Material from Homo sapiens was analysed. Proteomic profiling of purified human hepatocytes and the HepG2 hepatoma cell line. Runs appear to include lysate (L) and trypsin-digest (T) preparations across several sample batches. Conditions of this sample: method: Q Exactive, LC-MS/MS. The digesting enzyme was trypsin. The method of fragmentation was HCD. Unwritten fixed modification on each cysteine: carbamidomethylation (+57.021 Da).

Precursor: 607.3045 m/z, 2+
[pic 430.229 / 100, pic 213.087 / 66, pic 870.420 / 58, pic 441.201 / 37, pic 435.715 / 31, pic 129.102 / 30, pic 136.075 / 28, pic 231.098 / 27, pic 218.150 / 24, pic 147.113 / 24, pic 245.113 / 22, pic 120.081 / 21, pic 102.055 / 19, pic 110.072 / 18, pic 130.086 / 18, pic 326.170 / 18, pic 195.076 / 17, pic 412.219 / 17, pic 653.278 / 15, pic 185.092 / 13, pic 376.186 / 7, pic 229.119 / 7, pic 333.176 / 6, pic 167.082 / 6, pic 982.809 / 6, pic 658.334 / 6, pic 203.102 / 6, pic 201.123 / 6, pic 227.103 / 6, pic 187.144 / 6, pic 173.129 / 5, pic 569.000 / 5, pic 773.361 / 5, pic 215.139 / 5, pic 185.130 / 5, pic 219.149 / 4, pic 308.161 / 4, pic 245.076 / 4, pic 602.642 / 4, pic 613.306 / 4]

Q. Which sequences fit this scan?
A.
  ETIPDIDPN[+0.9840]AK: near certain, 99%

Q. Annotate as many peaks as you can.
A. 102.055 is a1, 129.102 is y1-H2O, 130.086 is y1-NH3, 147.113 is y1, 187.144 is int TI-CO, 201.123 is y2-NH3, 203.102 is a2, 213.087 is b2-H2O, 215.139 is int TI, 218.150 is y2, 229.119 is int DI, 231.098 is b2, 326.170 is b3-H2O, 333.176 is y3, 412.219 is y4-H2O, 430.229 is y4, 435.715 is y8++, 441.201 is int PDID, 653.278 is int PDIDPN[+0.9840], 658.334 is y6, 773.361 is y7, 870.420 is y8

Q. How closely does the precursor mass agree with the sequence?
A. Theoretical m/z 607.3010; mass error +5.8 ppm.

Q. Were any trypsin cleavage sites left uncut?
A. Count: 0.

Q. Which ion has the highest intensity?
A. m/z 430.229 corresponds to y4, i.e. the last 4 residues (PNAK), charge 1+.